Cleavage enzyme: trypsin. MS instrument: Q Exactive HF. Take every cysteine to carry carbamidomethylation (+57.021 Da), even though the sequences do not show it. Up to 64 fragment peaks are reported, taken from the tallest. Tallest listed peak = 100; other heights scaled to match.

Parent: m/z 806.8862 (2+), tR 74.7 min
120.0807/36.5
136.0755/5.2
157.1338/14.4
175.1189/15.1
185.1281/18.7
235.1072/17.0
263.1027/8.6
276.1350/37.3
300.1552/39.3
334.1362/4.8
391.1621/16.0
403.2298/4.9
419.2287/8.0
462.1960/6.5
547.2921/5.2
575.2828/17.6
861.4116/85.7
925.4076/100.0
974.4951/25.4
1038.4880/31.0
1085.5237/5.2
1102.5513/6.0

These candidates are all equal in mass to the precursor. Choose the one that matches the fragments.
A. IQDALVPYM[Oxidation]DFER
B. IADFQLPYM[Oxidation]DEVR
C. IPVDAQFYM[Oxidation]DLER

Answer: B
For the b and y ions, the match counts are 1 for A, 7 for B and 1 for C.

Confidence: confident, 99%
Annotated peaks:
175.1189,y1
403.2298,y3
925.4076,y7
1038.4880,y8
185.1281,b2
300.1552,b3
575.2828,b5
861.4116,y7-CH4SO
974.4951,y8-CH4SO
1102.5513,y9-CH4SO
157.1338,a2
235.1072,int. DF-CO
263.1027,int. DF
276.1350,int. FQ
391.1621,int. DFQ
462.1960,int. ADFQ
120.0807,imm(F)
136.0755,imm(Y)